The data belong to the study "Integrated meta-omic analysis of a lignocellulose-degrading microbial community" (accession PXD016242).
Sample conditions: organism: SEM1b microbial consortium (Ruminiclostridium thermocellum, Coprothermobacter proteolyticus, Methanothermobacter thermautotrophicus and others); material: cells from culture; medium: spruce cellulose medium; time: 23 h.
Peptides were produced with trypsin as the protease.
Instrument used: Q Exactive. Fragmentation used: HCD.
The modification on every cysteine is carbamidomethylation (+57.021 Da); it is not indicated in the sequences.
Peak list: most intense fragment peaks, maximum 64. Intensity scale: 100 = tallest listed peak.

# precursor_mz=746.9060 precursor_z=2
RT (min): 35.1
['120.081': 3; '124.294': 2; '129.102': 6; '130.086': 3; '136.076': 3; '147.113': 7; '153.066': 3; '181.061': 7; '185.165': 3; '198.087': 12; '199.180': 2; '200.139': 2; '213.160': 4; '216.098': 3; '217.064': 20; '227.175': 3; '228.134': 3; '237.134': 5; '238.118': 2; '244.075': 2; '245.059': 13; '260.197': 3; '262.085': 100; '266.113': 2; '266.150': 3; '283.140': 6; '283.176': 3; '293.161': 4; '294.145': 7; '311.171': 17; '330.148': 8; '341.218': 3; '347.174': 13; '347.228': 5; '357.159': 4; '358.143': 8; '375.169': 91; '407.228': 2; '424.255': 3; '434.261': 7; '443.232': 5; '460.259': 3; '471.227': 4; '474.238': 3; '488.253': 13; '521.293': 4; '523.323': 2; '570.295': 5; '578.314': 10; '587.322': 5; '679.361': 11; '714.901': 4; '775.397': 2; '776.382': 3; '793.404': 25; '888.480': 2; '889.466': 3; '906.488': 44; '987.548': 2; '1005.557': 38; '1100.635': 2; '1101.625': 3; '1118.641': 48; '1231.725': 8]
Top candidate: M[Oxidation]NILVINTGSSSLK
Reliability: 0.99
Modified residues: oxidation on M1
Formula: C63H113N17O22S
Monoisotopic mass: 1491.7967 Da
Mass error: +0.5 ppm
Cleavages seen: 12 of 13
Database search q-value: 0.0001
Observed mass: 1491.797 Da
Residues whose order the peaks leave open: M1-N2
Labelled peaks: [(129.102, "y(1)-H2O"), (130.086, "y(1)-NH3"), (147.113, "y(1)"), (185.165, "LV-CO internal"), (198.087, "b(2)-CH4SO"), (199.180, "IL-CO internal"), (200.139, "NI-CO internal"), (213.160, "LV internal"), (216.098, "NT internal"), (227.175, "IL internal"), (228.134, "NI internal"), (244.075, "b(2)-H2O"), (245.059, "b(2)-NH3"), (260.197, "y(2)"), (262.085, "b(2)"), (311.171, "b(3)-CH4SO"), (341.218, "NIL internal"), (347.174, "a(3)"), (347.228, "y(3)"), (357.159, "b(3)-H2O"), (358.143, "b(3)-NH3"), (375.169, "b(3)"), (424.255, "b(4)-CH4SO"), (434.261, "y(4)"), (460.259, "a(4)"), (471.227, "b(4)-NH3"), (488.253, "b(4)"), (521.293, "y(5)"), (523.323, "b(5)-CH4SO"), (570.295, "b(5)-NH3"), (578.314, "y(6)"), (587.322, "b(5)"), (679.361, "y(7)"), (714.901, "precursor-CH4SO 2+"), (775.397, "y(8)-H2O"), (776.382, "y(8)-NH3"), (793.404, "y(8)"), (888.480, "y(9)-H2O"), (889.466, "y(9)-NH3"), (906.488, "y(9)"), (987.548, "y(10)-H2O"), (1005.557, "y(10)"), (1100.635, "y(11)-H2O"), (1118.641, "y(11)"), (1231.725, "y(12)")]